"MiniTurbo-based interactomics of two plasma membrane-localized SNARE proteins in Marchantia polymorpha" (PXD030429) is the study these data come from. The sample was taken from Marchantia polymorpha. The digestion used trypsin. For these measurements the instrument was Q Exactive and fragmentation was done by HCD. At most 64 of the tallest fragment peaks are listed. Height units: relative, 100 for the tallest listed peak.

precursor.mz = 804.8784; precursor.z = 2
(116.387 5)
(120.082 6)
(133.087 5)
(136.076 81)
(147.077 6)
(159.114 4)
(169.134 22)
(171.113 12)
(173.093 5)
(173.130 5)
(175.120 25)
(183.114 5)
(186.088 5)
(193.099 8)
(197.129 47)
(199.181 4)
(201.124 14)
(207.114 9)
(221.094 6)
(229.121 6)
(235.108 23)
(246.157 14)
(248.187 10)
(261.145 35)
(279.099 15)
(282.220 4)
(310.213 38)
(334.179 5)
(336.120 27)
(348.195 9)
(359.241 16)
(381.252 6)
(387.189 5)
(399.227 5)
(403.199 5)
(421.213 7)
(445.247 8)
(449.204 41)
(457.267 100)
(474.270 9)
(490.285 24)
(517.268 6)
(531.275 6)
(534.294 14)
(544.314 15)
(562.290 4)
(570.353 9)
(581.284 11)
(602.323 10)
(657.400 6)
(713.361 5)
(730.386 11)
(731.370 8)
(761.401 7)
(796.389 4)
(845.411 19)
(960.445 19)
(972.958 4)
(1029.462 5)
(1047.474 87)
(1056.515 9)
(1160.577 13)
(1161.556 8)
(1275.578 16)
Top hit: LGYDISDDQQDIAR (99%)
Mods: none
Chemical formula: C67H105N19O27
Theoretical neutral mass: 1607.7427 Da
Precursor mass error: -0.3 ppm
Bond coverage: 12 of 13
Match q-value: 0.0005
Observed mass: 1607.742 Da
Cleavage: one end was not made by the enzyme
Residues whose order the peaks leave open: L1-G2
Annotated peaks: 136.08 [immonium Y]; 171.11 [b2]; 175.12 [y1]; 246.16 [y2]; 334.18 [b3]; 336.12 [internal-GYD]; 359.24 [y3]; 449.20 [b4]; 474.27 [y4]; 534.29 [a5]; 562.29 [b5]; 602.32 [y5]; 713.36 [y6-NH3]; 730.39 [y6]; 845.41 [y7]; 960.45 [y8]; 1029.46 [y9-H2O]; 1047.47 [y9]; 1275.58 [y11]